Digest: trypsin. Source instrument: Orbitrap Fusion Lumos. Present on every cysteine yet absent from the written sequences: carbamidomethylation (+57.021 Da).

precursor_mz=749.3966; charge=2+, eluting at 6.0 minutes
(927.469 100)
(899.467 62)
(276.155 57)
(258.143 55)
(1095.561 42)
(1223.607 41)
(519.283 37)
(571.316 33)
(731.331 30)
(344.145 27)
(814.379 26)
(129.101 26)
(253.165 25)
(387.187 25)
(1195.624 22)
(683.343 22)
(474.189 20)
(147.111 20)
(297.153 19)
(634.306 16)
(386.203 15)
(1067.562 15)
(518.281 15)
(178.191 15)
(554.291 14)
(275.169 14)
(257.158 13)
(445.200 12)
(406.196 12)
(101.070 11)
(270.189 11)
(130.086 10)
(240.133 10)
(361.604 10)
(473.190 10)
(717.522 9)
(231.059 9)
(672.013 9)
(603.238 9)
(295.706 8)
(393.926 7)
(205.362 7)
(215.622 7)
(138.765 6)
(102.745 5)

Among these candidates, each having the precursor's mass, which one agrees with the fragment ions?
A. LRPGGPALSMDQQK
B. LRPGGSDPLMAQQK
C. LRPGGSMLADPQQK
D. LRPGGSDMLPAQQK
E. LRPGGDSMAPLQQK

Result: D, LRPGGSDMLPAQQK.

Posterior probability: 0.99
Annotated peaks:
- imm. Q, 101.07
- y1-18, 129.10
- y1-17, 130.09
- y1, 147.11
- b2-17, 253.17
- y2-18, 257.16
- y2-17, 258.14
- b2, 270.19
- y2, 275.17
- PAQ internal, 297.15
- y3-17, 386.20
- y5-17, 554.29
- y5, 571.32
- b7, 683.34
- b8, 814.38
- a9, 899.47
- b9, 927.47
- a11, 1067.56
- b11, 1095.56
- b12, 1223.61